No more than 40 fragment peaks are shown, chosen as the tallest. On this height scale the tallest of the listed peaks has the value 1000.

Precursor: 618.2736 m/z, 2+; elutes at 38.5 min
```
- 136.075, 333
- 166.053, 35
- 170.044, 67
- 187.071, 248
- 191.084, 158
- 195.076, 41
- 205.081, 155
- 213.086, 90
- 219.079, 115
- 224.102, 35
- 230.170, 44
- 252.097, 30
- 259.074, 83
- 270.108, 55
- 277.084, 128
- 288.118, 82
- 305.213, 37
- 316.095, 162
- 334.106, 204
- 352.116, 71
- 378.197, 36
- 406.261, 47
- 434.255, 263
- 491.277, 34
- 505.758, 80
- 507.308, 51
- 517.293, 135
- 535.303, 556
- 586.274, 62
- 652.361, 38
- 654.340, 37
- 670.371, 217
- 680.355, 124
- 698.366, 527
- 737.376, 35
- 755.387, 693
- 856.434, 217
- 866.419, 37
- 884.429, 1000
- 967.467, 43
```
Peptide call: (tmtpro)-ETYGEM(ox)AD (secure)
Chemical formula: C45[13C]7H79N9[15N]2O21S
Precursor error: -1.8 ppm
Share of listed intensity explained: 88%
Cleavages seen: 6 of 7
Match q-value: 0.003
Source protein: Albumin (ALB, P02768)
Protein positions: 106-113
Measured neutral mass: 1234.533 Da
Cleavage: one end was not made by the enzyme
Fragment annotation:
ion	m/z
y2	205.081
y3	352.116
b1	434.255
b2	535.303
b3	698.366
b4	755.387
b5	884.429
y2-18	187.071
y3-64	288.118
y3-18	334.106
b2-18	517.293
b3-18	680.355
b4-18	737.376
b5-18	866.419
b6-64	967.467
a1	406.261
a2	507.308
a3	670.371
a5	856.434
precursor-64^2+	586.274
int M(ox)A-28	191.084
int M(ox)A	219.079
int EM(ox)-18	259.074
int EM(ox)	277.084
Y immonium	136.075
intact tag	305.213

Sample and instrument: organism=Homo sapiens. The protein sample was treated with trypsin for digestion. Fragment spectra were generated by HCD and measured on Orbitrap Exploris 480.